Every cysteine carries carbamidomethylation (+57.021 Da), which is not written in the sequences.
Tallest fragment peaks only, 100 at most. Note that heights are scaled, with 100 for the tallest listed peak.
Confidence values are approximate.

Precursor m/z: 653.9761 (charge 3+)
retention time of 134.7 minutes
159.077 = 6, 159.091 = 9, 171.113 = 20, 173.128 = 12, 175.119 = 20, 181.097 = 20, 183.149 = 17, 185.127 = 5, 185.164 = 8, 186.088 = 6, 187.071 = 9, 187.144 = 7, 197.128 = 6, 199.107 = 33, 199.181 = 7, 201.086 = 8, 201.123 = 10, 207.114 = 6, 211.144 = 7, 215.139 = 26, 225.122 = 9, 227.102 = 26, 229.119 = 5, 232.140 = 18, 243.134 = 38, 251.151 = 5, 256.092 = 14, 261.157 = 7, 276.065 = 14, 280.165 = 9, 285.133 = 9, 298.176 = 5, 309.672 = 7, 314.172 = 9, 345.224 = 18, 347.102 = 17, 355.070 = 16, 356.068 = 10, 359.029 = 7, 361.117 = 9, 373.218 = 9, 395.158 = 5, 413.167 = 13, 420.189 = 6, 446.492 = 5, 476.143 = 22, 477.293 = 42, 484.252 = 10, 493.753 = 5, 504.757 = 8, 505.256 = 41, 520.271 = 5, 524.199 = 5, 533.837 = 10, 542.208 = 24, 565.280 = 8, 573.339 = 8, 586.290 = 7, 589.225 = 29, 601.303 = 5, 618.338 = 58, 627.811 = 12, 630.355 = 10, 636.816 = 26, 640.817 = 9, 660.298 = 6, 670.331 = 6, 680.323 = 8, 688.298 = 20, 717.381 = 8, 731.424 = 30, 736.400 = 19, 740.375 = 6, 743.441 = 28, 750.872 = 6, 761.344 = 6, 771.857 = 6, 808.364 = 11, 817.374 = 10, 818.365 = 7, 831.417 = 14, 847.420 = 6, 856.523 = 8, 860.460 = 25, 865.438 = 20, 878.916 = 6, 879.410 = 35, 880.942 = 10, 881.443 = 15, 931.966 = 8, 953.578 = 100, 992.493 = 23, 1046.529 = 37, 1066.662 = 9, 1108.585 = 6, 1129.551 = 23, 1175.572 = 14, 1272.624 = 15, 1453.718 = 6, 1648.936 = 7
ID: DCAELVPEGEEILCGIR
Conf.: 0.99
Lower-ranked matches: none
Mods: only the fixed ones | Formula: C81H134N22O30S2 | Calculated mass: 1958.9078 Da | Precursor error: -0.7 ppm | Explained intensity: 32% | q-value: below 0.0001 | From protein: Uncharacterized protein (aq_374, O66697) | Residues: 302-318 | Organism: Aquifex aeolicus | Order not fixed by the main ion series: D1-C2, G9-E10, G15-I16
Annotated peaks:
  175.119 y1
  276.065 b2
  309.672 y5++
  314.172 internal AEL
  345.224 y3
  347.102 b3
  361.117 internal CAE
  413.167 internal PEGE
  476.143 b4
  505.256 y4
  542.208 internal PEGEE
  589.225 b5
  618.338 y5
  627.811 y11-H2O++
  636.816 y11++
  660.298 a6
  688.298 b6
  731.424 y6
  860.460 y7
  1046.529 y9
  1175.572 y10
  1272.624 y11
Probable co-eluting peptide: ELLPILEQVVR/2 at m/z 654.90, with b2 243.134, y5 630.355, y6 743.441, y7 856.523, y8 953.578, y9 1066.662

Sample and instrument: Source organism: Aquifex aeolicus. Proteolytic enzyme: trypsin. Acquired on Q Exactive with HCD.